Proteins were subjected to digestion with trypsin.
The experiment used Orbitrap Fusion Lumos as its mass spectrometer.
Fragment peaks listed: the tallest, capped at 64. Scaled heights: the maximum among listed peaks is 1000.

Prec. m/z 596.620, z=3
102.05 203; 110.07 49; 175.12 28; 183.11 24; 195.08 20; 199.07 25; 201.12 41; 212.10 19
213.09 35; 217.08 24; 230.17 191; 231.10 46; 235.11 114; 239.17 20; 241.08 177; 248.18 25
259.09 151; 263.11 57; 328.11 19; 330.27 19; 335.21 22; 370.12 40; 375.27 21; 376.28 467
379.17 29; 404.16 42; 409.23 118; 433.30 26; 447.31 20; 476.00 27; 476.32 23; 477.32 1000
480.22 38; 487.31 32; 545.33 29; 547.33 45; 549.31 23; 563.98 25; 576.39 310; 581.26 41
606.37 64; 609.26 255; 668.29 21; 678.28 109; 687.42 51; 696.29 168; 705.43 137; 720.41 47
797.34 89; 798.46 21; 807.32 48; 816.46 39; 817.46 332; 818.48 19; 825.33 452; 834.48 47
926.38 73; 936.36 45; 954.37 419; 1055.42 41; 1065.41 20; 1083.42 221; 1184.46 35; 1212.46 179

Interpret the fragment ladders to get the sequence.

A neutral mass of 1786.838 Da follows from the precursor at m/z 596.620 with charge 3+.

We read the y series from the C-terminus, starting from water plus a proton (19.018):
y1 376.28: +357.26 = K(+229.16)
y2 477.32: +101.04 = T
y3 576.39: +99.07 = V
y4 705.43: +129.04 = E
y5 834.48: +129.05 = E
From the end of the y ladder to the whole peptide (MH+): 953.37 = an unassigned stretch

Series: b; read from: N-terminus; start: a proton (1.007):
b1 379.17: +378.16 = C(+45.99) with the terminal +229.16
b2 480.22: +101.05 = T
b3 609.26: +129.04 = E
b4 696.29: +87.03 = S
b5 825.33: +129.04 = E
b6 954.37: +129.04 = E
b7 1083.42: +129.05 = E
b8 1212.46: +129.04 = E
From the last b ion to the whole peptide (MH+, less water): 557.37 = an unassigned stretch

Matched peptide: (+229.16)-C(+45.99)TESEEEEVTK(+229.16). Calculated mass: 1786.837 Da.

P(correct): 99%
Matched peaks:
y2: 477.32
y1: 376.28
b5: 825.33
b6: 954.37
y3: 576.39
b3: 609.26
b7: 1083.42
imm(E): 102.05
intact tag: 230.17
b8: 1212.46
int(EE-H2O): 241.08
b4: 696.29
int(EE): 259.09
y4: 705.43
b4-H2O: 678.28
a5: 797.34
a6: 926.38
y4-H2O: 687.42
b5-H2O: 807.32
y5: 834.48
int(TE): 231.10
b6-H2O: 936.36
a7: 1055.42
a3: 581.26
int(VT): 201.12
y5-H2O: 816.46
b2: 480.22
a8: 1184.46
int(TE-H2O): 213.09
b1: 379.17
int(ES-H2O): 199.07
int(VT-H2O): 183.11
int(ES): 217.08
a4: 668.29
b7-H2O: 1065.41
y2^2: 239.17